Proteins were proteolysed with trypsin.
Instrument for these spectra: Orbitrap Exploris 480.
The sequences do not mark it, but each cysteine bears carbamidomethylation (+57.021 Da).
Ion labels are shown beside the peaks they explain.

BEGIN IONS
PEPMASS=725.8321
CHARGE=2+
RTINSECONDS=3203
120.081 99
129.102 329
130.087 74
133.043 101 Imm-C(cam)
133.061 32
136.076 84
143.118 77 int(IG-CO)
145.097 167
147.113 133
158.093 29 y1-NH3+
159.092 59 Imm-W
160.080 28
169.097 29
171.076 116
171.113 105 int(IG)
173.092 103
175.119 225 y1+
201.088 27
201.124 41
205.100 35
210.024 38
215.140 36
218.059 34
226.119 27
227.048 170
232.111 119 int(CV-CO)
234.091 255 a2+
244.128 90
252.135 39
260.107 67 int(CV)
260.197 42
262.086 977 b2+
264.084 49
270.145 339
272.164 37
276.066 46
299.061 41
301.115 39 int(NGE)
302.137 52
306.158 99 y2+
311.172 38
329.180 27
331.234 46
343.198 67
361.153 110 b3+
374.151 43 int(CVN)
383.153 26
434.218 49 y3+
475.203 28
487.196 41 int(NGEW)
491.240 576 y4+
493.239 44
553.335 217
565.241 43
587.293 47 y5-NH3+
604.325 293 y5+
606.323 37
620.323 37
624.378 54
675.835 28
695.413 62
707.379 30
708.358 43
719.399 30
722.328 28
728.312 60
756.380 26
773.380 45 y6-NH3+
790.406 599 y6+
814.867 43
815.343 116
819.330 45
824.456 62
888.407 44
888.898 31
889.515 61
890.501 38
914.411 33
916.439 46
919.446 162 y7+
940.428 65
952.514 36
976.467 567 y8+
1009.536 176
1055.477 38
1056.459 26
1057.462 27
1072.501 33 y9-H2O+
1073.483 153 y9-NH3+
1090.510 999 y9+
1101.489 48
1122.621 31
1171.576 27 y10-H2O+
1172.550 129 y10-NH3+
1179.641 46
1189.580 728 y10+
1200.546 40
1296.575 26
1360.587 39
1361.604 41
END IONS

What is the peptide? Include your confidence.
TCVNGEWIGQMR (confidence 99%)

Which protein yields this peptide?
Sushi domain-containing protein (A0A8C4NNZ1), residues 1052 to 1063 (shared; other genes: 1).